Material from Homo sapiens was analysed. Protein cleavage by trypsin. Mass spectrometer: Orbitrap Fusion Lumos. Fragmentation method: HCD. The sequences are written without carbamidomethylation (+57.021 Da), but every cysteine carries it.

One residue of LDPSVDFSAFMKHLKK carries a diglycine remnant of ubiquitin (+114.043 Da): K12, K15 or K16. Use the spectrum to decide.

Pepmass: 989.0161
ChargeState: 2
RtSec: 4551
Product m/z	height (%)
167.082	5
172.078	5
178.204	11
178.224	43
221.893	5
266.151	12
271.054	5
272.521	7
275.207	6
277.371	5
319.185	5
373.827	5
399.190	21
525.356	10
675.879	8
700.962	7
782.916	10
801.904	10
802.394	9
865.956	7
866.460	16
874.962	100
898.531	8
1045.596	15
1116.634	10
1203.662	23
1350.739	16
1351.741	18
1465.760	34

Take y2+ at 275.207 and y4+ at 525.356: this evidence fits K12 and not K15. ion(s): y2+ at 275.207 and y4+ at 525.356 | fits: K12 | does not fit: K16. The modification sits at K12, so the peptide is LDPSVDFSAFMK(gg)HLKK.

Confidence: secure, 98%
Assignments:
275.207 y2+
399.190 internal-DPSV
525.356 y4+
675.879 y10++
782.916 y12++
865.956 y14-H2O++
866.460 y14-NH3++
874.962 y14++
898.531 y6+
1045.596 y7+
1116.634 y8+
1203.662 y9+
1350.739 y10+
1351.741 y10+ 13C
1465.760 y11+